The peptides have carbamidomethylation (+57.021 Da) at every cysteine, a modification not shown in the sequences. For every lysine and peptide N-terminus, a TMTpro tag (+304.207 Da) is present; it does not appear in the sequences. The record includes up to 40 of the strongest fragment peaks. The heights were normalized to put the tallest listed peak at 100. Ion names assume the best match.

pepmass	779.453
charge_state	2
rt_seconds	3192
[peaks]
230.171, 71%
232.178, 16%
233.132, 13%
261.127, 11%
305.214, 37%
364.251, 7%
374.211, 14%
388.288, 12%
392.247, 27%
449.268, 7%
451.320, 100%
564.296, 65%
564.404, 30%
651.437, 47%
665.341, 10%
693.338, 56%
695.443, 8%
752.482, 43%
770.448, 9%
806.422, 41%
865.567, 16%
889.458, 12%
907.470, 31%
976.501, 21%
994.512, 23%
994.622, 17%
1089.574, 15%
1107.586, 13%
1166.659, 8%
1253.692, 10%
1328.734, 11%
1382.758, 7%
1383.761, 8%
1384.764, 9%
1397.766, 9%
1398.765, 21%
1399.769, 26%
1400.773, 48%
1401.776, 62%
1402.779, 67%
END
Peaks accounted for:
ion	m/z
y1	451.320
y2	564.404
y3	651.437
y4	752.482
y5	865.567
y8	1166.659
b1	392.247
b2	449.268
b3	564.296
b4	693.338
b5	806.422
b6	907.470
b8	1107.586
b6-H2O	889.458
b8-H2O	1089.574
a1	364.251
a4	665.341
parent-H2O(2+)	770.448
whole tag	305.214
Rank 1: SGDELTSLK (confidence 99%)
Chemical formula: C55[13C]14H118N12[15N]4O23
Monoisotopic mass: 1556.8907 Da
Matched intensity: 54%
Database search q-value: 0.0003
Observed mass: 1556.891 Da
Residues the ladder does not order: none

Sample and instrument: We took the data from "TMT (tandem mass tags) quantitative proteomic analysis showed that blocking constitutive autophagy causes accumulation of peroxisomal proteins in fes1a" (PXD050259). Sample source (organism): Arabidopsis thaliana. Digested with trypsin. The peptide ions were fragmented by HCD; the mass spectrometer was Q Exactive HF.